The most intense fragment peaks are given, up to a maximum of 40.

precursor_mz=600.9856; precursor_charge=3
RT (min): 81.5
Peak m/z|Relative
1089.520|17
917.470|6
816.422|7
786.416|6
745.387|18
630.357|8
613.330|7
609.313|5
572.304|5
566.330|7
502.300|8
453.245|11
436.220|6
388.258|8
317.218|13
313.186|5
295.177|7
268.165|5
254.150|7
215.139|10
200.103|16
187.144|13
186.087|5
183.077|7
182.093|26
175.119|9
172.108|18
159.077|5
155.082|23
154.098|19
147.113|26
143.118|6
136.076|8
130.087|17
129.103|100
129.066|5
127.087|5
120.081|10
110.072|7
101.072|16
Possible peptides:
- QAITGLKGDTADQNAGIK: high, 99%
Modifications: none
Matched intensity: 77%
Cleavages seen: 12 of 17
From protein: Chaperonin GroEL (groEL, Q7WNS4)
Location: 424-441
Observed mass: 1799.935 Da
Stretches of unproven order: Q1-A2, T4-L6, G8-D9, G16-I17
Explained peaks: 129.10 y(1)-H2O, 147.11 y(1), 182.09 b(2)-H2O, 745.39 y(7), 172.11 a(2), 130.09 y(1)-NH3, 1089.52 y(11), 101.07 a(1), 200.10 b(2), 187.14 int IT-CO, 317.22 y(3), 453.25 b(5)-H2O, 215.14 int IT, 388.26 y(4), 630.36 y(6), 502.30 y(5), 613.33 y(6)-NH3, 816.42 y(8), 295.18 b(3)-H2O, 183.08 b(2)-NH3, 566.33 b(6)-H2O, 917.47 y(9), 313.19 b(3), 609.31 y(12)^2+, 186.09 int NA, 159.08 int TG, 129.07 int AG

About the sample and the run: Sample origin: Bordetella bronchiseptica. The study examines how Bordetella species cope with copper excess. Bacteria grown in Stainer-Scholte medium with or without 2 mM CuSO4 were analysed by shotgun proteomics of soluble and insoluble fractions to find copper-induced proteins. Recorded for this sample: material: cells; medium: Stainer-Scholte medium. The sample was digested using trypsin. Acquired on Q Exactive.